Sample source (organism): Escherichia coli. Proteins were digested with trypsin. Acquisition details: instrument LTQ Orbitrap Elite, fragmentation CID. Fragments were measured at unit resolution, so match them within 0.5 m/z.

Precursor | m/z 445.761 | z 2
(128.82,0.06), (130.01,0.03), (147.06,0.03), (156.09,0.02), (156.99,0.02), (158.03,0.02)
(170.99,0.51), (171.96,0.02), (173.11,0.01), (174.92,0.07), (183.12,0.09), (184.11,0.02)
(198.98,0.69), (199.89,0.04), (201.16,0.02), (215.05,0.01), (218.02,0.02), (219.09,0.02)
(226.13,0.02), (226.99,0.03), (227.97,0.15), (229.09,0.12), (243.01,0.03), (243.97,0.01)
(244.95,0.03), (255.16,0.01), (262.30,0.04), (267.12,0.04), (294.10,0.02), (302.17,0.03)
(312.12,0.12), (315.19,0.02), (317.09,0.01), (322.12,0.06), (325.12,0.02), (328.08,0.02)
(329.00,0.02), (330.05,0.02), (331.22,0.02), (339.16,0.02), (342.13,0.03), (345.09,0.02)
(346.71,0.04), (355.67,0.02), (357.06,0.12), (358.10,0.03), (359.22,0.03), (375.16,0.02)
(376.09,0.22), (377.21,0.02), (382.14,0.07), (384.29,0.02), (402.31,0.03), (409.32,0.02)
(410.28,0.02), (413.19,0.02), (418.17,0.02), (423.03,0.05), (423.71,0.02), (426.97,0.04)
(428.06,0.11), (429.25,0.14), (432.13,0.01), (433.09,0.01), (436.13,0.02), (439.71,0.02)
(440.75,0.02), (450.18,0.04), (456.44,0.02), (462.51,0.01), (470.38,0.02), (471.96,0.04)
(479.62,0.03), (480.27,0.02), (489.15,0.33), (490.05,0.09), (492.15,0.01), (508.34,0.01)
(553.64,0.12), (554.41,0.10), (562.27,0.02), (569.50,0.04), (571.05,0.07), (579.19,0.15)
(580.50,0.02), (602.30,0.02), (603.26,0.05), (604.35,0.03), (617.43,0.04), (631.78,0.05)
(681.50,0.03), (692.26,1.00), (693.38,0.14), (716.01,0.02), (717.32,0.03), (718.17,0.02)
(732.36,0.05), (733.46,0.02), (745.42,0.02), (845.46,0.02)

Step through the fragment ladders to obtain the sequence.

Precursor at m/z 445.761 and 2+, hence neutral mass 889.507 Da.

The y ions, taken from the C-terminus, build up from water plus a proton (19.018):
y2 322.12: +303.10 = a gap that fits F + R, or M(+15.99) + R (order open)
y3 450.18: +128.06 = K/Q
y4 579.19: +129.01 = E
y5 692.26: +113.07 = L/I
Taking the last y ion from MH+ leaves 198.25 = a gap that fits P + T, or V + V (order open)

Take a proton (1.007) as the start and read the b series from the N-terminus:
b2 198.98: +197.97 = a gap that fits P + T, or V + V (order open)
b3 312.12: +113.14 = L/I

That gives {197.97}LE(K/Q){303.10}; these steps do not settle the rest. Each L may be isoleucine.

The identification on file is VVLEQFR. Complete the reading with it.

Gap 197.97 -> VV (198.137)
Gap 303.10 -> FR (303.170)
Calculated mass 889.502 Da; observed 889.507 Da.

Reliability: confident
Fragment ions:
y2 +FR 322.12
y3 +Q 450.18
y4 +E 579.19
y5 +L 692.26
b2 +VV 198.98
b3 +L 312.12
b3-H2O 294.10
a2 170.99
y5 13C 693.38